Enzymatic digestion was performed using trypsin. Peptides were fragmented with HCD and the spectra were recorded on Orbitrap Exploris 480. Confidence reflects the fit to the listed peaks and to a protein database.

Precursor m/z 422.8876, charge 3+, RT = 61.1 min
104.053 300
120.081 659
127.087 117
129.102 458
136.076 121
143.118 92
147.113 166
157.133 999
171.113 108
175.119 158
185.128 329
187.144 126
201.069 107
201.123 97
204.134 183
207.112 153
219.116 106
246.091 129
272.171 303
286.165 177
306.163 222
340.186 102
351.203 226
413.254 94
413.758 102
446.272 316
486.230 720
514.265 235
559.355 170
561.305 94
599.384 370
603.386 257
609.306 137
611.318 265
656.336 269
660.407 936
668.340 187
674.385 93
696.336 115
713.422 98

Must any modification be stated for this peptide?
None.

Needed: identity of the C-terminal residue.
Lysine (K).

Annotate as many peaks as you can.
y1 = 147.113; y2 = 204.134; y3 = 351.203; y4 = 514.265; y5 = 611.318; y5(2+) = 306.163; y6 = 668.340; b4 = 486.230; b6 = 656.336; y1-H2O = 129.102; b2-NH3(2+) = 120.081; immonium Y = 136.076

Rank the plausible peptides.
* VRDDIGPYFGK - confident